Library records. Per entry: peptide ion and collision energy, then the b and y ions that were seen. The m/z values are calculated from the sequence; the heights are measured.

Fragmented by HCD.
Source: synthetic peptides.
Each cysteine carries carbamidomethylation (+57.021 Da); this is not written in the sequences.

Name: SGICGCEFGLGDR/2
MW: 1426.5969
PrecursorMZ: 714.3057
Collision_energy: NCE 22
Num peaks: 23
175.119 58 y1
258.145 161 b3
290.146 36 y2
347.167 308 y3
418.175 271 b4
460.251 74 y4
475.197 55 b5
517.273 315 y5
585.737 999 y10^2
635.228 64 b6
642.279 293 y11^2
664.341 259 y6
670.790 50 y12^2
764.270 104 b7
793.384 190 y7
911.339 132 b8
953.415 172 y8
968.360 36 b9
1010.436 699 y9
1081.444 154 b10
1138.466 13 b11
1170.467 419 y10
1253.493 44 b12

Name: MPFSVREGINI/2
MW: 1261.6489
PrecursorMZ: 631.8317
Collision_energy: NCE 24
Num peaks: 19
132.102 72 y1
229.101 50 b2
246.145 168 y2
359.229 49 y3
376.169 137 b3
463.201 49 b4
509.263 33 b9^2
517.785 125 y9^2
545.293 18 y5
562.269 24 b5
566.311 999 y10^2
701.394 82 y6
718.370 27 b6
800.462 87 y7
847.413 19 b7
887.495 265 y8
1017.519 222 b9
1034.563 334 y9
1131.616 261 y10

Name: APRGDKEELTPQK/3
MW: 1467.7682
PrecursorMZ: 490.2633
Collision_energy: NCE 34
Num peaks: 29
147.113 415 y1
169.097 18 b2
237.140 15 y4^2
249.127 7 b5^2
275.171 81 y2
293.682 8 y5^2
313.174 155 b6^2
325.198 43 b3
372.224 999 y3
377.696 577 b7^2
382.220 14 b4
442.217 401 b8^2
473.272 380 y4
486.772 40 y8^2
497.247 360 b5
498.759 291 b9^2
549.283 506 b10^2
572.796 16 y10^2
586.356 219 y5
597.809 176 b11^2
625.342 332 b6
661.839 161 b12^2
699.373 57 y12^2
715.398 245 y6
754.384 77 b7
844.441 68 y7
883.427 59 b8
996.511 41 b9
1097.559 80 b10

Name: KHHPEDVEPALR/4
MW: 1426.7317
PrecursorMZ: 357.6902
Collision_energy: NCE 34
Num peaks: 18
144.605 4 y2^2
175.119 684 y1
202.114 7 b3^2
228.650 391 y4^2
250.640 4 b4^2
266.161 104 b2
288.203 676 y2
315.161 91 b5^2
359.240 841 y3
372.675 817 b6^2
403.220 262 b3
422.209 534 b7^2
456.293 999 y4
486.730 122 b8^2
585.336 7 y5
629.315 48 b5
744.342 135 b6
843.411 31 b7

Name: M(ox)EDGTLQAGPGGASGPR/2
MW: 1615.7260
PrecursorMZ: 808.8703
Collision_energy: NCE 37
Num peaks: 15
272.172 103 y2
277.085 307 b2
329.193 121 y3
392.112 165 b3
416.225 87 y4
449.134 96 b4
544.284 85 y6
698.358 475 y8
755.379 999 y9
826.417 864 y10
954.475 663 y11
1067.559 308 y12
1168.607 106 y13
1225.628 142 y14
1340.655 129 y15

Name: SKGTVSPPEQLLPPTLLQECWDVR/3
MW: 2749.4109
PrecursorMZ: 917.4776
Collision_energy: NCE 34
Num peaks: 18
175.119 321 y1
216.134 127 b2
274.187 627 y2
560.304 115 b6
735.324 149 y5
757.377 999 y12^2
864.367 225 y6
883.452 104 b9
992.425 302 y7
1011.511 235 b10
1047.538 118 y17^2
1105.510 274 y8
1124.595 239 b11
1218.594 116 y9
1237.679 300 b12
1319.641 124 y10
1416.694 311 y11
1513.747 696 y12

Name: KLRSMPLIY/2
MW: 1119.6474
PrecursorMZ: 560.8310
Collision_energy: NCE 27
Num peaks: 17
182.081 137 y1
242.186 1 b2
295.165 127 y2
308.684 2 b5^2
357.210 28 b6^2
398.287 5 b3
408.249 1 y3
413.752 402 b7^2
470.294 999 b8^2
485.319 3 b4
505.302 26 y4
616.360 45 b5
713.413 7 b6
826.497 265 b7
879.476 5 y7
939.581 97 b8
992.560 8 y8

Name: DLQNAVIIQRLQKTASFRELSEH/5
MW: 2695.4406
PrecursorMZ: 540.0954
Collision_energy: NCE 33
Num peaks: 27
156.077 919 y1
229.118 211 b2
285.119 28 y2
357.177 54 b3
372.151 31 y3
471.220 51 b4
485.235 7 y4
502.743 33 y8^2
538.262 47 y9^2
542.257 145 b5
567.973 81 y14^3
588.786 75 y10^2
610.659 370 y15^3
641.325 27 b6
648.353 837 y16^3
652.833 41 y11^2
686.048 999 y17^3
719.071 267 y18^3
742.750 126 y19^3
773.405 14 y13^2
780.764 26 y20^3
915.484 18 y15^2
972.026 43 y16^2
1004.480 14 y8
1028.568 41 y17^2
1075.517 21 y9
1176.564 9 y10

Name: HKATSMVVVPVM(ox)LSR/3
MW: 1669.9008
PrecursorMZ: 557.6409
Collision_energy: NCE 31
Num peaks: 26
175.119 39 y1
262.151 10 y2
266.161 24 b2
311.173 7 y5^2
328.663 33 b6^2
337.198 6 b3
359.699 485 y6^2
375.235 21 y3
378.197 304 b7^2
409.234 96 y7^2
427.731 295 b8^2
438.246 15 b4
477.265 30 b9^2
522.270 73 y4
525.278 7 b5
525.792 9 b10^2
621.339 57 y5
656.318 84 b6
705.386 6 b13^2
718.392 999 y6
755.387 337 b7
817.460 163 y7
854.455 311 b8
916.528 79 y8
953.524 60 b9
1015.597 5 y9

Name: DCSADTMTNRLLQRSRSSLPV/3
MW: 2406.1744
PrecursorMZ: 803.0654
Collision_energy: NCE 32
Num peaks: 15
215.139 999 y2
276.065 470 b2
328.223 34 y3
363.097 112 b3
434.134 58 b4
515.294 34 y9^2
549.161 68 b5
628.378 44 y11^2
706.428 42 y12^2
745.420 116 y7
879.494 84 y15^2
930.018 160 y16^2
987.531 120 y17^2
1023.050 118 y18^2
1066.566 240 y19^2

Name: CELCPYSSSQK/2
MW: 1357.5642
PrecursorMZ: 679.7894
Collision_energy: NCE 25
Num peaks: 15
147.113 53 y1
290.081 612 b2
362.203 37 y3
403.165 476 b3
449.235 62 y4
478.711 49 y8^2
535.253 21 y9^2
536.267 97 y5
563.195 222 b4
699.331 31 y6
796.384 999 y7
823.311 38 b6
956.414 589 y8
1069.498 418 y9
1198.541 22 y10

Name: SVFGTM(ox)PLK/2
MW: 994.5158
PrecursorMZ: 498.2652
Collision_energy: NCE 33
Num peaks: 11
147.113 129 y1
187.108 479 b2
260.197 34 y2
303.170 11 y5^2
334.176 17 b3
357.250 623 y3
405.215 111 y7^2
504.285 67 y4
605.333 148 y5
662.354 628 y6
809.423 999 y7

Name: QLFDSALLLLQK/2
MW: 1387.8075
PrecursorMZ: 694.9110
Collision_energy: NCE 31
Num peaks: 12
147.113 867 y1
242.150 735 b2
275.171 438 y2
388.255 582 y3
501.340 472 y4
614.424 460 y5
727.508 427 y6
798.545 272 y7
885.577 357 y8
1000.604 884 y9
1001.567 299 b9
1147.672 999 y10